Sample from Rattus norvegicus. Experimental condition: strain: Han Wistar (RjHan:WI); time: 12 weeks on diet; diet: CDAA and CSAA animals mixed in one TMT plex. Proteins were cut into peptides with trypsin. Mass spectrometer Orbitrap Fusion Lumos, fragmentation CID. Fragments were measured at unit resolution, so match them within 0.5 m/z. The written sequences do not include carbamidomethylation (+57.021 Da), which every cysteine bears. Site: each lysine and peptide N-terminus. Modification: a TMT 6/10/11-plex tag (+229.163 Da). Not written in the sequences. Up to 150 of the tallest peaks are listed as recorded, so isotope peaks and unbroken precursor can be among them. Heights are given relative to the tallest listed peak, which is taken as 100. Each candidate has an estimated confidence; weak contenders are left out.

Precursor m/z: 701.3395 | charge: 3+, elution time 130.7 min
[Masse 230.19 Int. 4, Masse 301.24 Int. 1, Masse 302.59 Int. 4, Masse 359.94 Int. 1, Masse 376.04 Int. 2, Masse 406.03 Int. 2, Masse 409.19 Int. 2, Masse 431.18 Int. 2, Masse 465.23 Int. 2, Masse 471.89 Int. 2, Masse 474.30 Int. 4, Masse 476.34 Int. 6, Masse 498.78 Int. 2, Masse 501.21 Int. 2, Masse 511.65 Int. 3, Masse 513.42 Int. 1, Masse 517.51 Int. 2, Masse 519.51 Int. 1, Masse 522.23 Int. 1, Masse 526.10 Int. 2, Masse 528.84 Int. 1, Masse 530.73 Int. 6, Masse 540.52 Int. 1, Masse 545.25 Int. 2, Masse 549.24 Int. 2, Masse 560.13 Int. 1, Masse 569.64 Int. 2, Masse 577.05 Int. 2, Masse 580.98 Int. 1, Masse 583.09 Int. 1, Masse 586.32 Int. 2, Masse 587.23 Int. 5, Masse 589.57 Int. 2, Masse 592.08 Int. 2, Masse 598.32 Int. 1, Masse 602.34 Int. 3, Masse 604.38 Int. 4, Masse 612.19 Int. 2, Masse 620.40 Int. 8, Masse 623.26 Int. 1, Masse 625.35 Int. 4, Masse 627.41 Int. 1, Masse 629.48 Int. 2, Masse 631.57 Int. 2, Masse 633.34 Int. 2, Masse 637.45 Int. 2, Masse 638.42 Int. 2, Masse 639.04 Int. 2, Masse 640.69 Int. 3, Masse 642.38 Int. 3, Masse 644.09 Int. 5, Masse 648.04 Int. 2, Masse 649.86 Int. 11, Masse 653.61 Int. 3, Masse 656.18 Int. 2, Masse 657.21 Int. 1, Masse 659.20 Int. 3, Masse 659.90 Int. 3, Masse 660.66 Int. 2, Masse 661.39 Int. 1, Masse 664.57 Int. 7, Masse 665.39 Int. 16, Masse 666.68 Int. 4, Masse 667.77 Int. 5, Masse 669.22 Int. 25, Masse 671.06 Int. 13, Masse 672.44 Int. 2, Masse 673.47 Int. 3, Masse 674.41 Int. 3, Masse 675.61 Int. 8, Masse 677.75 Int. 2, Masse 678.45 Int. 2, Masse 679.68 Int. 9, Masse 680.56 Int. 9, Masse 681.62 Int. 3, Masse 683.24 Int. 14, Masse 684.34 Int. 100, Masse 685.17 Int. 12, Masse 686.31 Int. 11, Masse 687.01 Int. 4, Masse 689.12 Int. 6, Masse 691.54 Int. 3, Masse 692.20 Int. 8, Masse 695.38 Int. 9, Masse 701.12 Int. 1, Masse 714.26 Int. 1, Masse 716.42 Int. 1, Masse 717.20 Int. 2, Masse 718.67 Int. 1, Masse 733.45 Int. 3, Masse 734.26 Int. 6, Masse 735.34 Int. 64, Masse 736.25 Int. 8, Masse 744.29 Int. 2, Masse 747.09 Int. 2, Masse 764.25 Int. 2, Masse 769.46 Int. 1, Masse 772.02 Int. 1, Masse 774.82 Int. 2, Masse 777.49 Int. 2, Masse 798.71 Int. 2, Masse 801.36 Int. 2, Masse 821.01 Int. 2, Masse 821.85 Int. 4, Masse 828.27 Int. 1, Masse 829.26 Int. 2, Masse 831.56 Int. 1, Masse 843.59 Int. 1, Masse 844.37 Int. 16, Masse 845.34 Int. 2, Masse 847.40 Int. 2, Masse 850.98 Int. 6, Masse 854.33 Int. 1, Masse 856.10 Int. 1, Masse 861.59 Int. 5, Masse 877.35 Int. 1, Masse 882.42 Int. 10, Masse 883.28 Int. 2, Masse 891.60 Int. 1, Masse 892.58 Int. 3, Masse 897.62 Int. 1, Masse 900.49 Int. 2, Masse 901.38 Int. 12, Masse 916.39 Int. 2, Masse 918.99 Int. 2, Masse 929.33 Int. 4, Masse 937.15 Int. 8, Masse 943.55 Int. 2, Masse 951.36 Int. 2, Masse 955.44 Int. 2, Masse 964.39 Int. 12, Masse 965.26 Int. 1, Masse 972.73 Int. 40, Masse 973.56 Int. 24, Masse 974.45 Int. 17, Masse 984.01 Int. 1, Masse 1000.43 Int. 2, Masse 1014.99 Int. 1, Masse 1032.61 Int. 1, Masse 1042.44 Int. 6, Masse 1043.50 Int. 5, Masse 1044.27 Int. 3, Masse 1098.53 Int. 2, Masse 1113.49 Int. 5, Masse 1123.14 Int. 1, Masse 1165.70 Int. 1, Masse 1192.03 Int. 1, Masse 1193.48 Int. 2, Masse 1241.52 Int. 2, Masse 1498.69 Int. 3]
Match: ATFADFCAQGAEICRR, almost certain
Calculated mass: 2101.0036 Da
Precursor error: -3.3 ppm
Bonds covered: 13 of 15
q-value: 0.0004
From protein: Peroxisomal acyl-coenzyme A oxidase 2 (Acox2, P97562)
Position in protein: 395-410
Precursor neutral mass: 2100.997 Da
Residues whose order the peaks leave open: I13-R15
Fragment assignments:
530.73 → y9++
586.32 → y4-H2O
587.23 → y4-NH3
604.38 → y4
620.40 → b4
649.86 → b10++
684.34 → y11++
695.38 → precursor-H2O+++
733.45 → y5
735.34 → b5
736.25 → b5 13C
777.49 → y13++
844.37 → y7-NH3
845.34 → y7-NH3 13C
850.98 → y14++
861.59 → y7
882.42 → b6
883.28 → b6 13C
901.38 → y15++
964.39 → b15++
1042.44 → b7
1113.49 → b8
1241.52 → b9
1498.69 → b12